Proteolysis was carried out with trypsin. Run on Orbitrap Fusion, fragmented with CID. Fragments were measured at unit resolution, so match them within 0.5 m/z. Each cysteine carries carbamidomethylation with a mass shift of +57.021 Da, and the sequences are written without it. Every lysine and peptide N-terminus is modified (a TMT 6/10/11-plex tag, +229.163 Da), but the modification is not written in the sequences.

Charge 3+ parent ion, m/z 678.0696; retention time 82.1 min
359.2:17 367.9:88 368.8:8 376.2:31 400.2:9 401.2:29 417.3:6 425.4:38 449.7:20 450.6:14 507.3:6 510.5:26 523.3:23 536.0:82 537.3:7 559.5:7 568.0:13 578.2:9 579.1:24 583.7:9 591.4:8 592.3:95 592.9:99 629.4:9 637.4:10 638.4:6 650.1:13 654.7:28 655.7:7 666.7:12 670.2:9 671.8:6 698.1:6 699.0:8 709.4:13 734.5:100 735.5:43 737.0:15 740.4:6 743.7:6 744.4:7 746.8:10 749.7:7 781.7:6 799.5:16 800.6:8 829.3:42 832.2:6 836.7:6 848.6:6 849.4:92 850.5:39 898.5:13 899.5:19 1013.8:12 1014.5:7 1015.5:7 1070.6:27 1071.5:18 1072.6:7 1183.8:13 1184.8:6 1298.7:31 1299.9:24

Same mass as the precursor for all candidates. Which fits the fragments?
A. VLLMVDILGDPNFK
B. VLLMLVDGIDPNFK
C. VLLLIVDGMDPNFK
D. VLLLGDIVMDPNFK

VLLMLVDGIDPNFK, choice B.

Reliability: 99%
Annotated peaks:
| m/z | ion |
|---|---|
| 359.2 | y1-NH3 |
| 367.9 | y4 2+ |
| 376.2 | y1 |
| 400.2 | b5 2+ |
| 425.4 | y5 2+ |
| 449.7 | b6 2+ |
| 507.3 | b7 2+ |
| 510.5 | y7 2+ |
| 523.3 | y2 |
| 536.0 | b8 2+ |
| 537.3 | b3-H2O |
| 568.0 | y8 2+ |
| 592.3 | b9 2+ |
| 637.4 | y3 |
| 650.1 | b10 2+ |
| 734.5 | y4 |
| 735.5 | y4 13C |
| 799.5 | b5 |
| 800.6 | b5 13C |
| 829.3 | b13 2+ |
| 849.4 | y5 |
| 850.5 | y5 13C |
| 898.5 | b6 |
| 1070.6 | b8 |
| 1071.5 | b8 13C |
| 1183.8 | b9 |
| 1184.8 | b9 13C |
| 1298.7 | b10 |
| 1299.9 | b10 13C |